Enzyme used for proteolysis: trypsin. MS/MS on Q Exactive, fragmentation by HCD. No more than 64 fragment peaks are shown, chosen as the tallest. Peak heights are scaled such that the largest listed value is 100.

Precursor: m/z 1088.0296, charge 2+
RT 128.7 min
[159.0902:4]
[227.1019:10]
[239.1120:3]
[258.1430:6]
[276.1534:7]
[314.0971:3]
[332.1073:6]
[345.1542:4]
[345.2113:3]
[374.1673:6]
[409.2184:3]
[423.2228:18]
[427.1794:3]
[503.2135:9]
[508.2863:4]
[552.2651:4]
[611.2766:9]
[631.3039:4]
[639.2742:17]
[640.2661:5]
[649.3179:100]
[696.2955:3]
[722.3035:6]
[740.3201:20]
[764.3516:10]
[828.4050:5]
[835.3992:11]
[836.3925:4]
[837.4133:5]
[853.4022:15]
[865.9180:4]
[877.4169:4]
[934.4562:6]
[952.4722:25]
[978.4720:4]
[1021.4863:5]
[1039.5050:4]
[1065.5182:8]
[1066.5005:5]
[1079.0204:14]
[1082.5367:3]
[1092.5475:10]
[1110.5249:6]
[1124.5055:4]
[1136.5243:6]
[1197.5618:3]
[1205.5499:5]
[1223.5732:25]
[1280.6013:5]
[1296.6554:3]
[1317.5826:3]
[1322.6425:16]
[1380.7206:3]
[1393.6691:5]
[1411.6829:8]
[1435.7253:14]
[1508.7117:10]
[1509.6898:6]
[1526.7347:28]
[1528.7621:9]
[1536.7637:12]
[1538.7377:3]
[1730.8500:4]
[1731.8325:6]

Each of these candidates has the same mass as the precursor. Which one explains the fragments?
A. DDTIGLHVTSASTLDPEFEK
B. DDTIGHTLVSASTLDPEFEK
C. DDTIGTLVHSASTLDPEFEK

Option B. Looking at matched b and y ions, we get 20 for A, 26 for B and 20 for C.

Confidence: 0.99
Annotation: 227.1019: int. PE; 239.1120: int. HT; 258.1430: y2-18; 276.1534: y2; 314.0971: b3-18; 332.1073: b3; 374.1673: int. PEF; 409.2184: int. TIGH; 423.2228: y3; 427.1794: b4-18; 503.2135: int. PEFE; 552.2651: y4; 611.2766: a6; 631.3039: y5-18; 639.2742: b6; 649.3179: y5; 722.3035: b7-18; 740.3201: b7; 764.3516: y6; 828.4050: y15-18^2; 835.3992: b8-18; 837.4133: y15^2; 853.4022: b8; 865.9180: y16^2; 877.4169: y7; 934.4562: b9-18; 952.4722: b9; 978.4720: y8; 1021.4863: b10-18; 1039.5050: b10; 1065.5182: y9; 1079.0204: p-18^2; 1082.5367: a11; 1092.5475: b11-18; 1110.5249: b11; 1136.5243: y10; 1197.5618: b12; 1205.5499: y11-18; 1223.5732: y11; 1280.6013: b13-18; 1322.6425: y12; 1393.6691: b14-18; 1411.6829: b14; 1435.7253: y13; 1508.7117: b15-18; 1526.7347: b15; 1536.7637: y14; 1730.8500: y16